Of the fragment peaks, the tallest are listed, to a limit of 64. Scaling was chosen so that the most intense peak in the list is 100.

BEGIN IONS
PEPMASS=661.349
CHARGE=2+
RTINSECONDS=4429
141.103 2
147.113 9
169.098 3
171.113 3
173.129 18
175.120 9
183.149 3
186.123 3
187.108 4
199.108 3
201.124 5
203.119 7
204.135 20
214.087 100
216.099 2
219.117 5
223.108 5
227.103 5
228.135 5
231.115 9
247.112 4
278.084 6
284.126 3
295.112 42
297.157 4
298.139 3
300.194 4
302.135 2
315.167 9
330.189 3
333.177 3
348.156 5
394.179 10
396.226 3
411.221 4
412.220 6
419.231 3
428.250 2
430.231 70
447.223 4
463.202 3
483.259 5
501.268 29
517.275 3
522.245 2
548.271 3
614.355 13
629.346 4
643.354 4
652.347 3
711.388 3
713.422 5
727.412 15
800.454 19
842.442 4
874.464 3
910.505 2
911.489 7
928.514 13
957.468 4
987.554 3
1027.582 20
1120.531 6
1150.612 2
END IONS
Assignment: FM(+15.99)VQSVIAPEGK [good, 90%]
PTMs: oxidation on M2
Molecular formula: C59H96N14O18S
Intensity explained: 60%
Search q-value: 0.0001
Neutral mass: 1320.683 Da
Stretches of unproven order: F1-M2
Peak assignments: 141.103: int AP-CO; 147.113: y1; 169.098: int AP; 186.123: y2-H2O; 187.108: y2-NH3; 199.108: int PE-CO; 204.135: y2; 216.099: int QS; 219.117: int M(+15.99)V-CO; 227.103: int PE; 228.135: int VQ; 231.115: b2-CH4SO; 247.112: int M(+15.99)V; 284.126: int PEG; 295.112: b2; 298.139: int APE; 300.194: int SVI; 315.167: y3-H2O; 333.177: y3; 394.179: b3; 412.220: y4-H2O; 428.250: int QSVI; 430.231: y4; 483.259: y5-H2O; 501.268: y5; 522.245: b4; 614.355: y6; 629.346: precursor-CH4SO 2+; 652.347: precursor-H2O 2+; 713.422: y7; 800.454: y8; 910.505: y9-H2O; 911.489: y9-NH3; 928.514: y9; 1027.582: y10
Probable second peptide in the scan: SIYDDPIAAAER, 2+, precursor 660.82. Ions: 175.120: y1; 201.124: b2; 517.275: y5; 727.412: y7; 842.442: y8; 957.468: y9; 1120.531: y10

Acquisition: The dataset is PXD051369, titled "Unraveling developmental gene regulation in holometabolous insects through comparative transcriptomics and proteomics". The analysed material came from Bombyx mori. Sample conditions: material: whole animal; time: pupa, day 3 post-pupation; stage: pupa. Cleaved with trypsin. Note that the data were acquired on Orbitrap Exploris 480 with HCD fragmentation.